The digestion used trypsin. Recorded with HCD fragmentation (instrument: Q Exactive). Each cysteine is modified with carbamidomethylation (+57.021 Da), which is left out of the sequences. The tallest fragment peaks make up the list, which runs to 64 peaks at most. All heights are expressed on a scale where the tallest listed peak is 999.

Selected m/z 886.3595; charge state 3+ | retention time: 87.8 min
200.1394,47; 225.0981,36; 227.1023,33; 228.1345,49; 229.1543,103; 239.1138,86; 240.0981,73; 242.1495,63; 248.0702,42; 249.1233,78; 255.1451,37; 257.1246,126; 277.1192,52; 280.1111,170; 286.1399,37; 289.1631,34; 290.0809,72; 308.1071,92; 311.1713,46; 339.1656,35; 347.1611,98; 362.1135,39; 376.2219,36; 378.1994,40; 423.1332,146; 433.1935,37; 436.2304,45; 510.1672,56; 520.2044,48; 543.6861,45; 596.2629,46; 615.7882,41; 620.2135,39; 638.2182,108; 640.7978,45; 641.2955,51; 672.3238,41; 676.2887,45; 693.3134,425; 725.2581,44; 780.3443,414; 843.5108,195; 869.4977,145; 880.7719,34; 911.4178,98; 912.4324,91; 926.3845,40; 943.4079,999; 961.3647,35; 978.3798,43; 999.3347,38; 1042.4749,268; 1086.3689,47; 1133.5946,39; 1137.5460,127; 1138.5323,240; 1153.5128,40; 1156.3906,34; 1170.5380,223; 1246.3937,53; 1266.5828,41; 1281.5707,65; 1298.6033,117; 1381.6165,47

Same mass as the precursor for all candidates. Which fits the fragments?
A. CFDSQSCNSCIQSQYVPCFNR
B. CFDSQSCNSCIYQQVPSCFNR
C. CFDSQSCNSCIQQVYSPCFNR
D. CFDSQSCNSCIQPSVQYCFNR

Pick C, CFDSQSCNSCIQQVYSPCFNR. Matched b and y fragment ions: 15 for A, 13 for B, 18 for C and 13 for D.

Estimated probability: 0.99
Fragment matches: 943.4079 -> y7, 693.3134 -> y5, 780.3443 -> y6, 1042.4749 -> y8, 1170.5380 -> y9, 280.1111 -> a2, 423.1332 -> b3, 257.1246 -> int QQ, 1298.6033 -> y10, 638.2182 -> b5, 347.1611 -> y5 2+, 308.1071 -> b2, 1281.5707 -> y10-NH3, 242.1495 -> int IQ, 510.1672 -> b4, 1246.3937 -> b10, 641.2955 -> y10-NH3 2+, 228.1345 -> int QV, 200.1394 -> int QV-CO, 1086.3689 -> b9, 596.2629 -> y4, 676.2887 -> y5-NH3, 640.7978 -> y10-H2O 2+, 436.2304 -> y3, 725.2581 -> b6, 248.0702 -> int SC, 926.3845 -> y7-NH3, 1153.5128 -> y9-NH3, 362.1135 -> int SCN, 620.2135 -> b5-H2O, 999.3347 -> b8, 289.1631 -> y2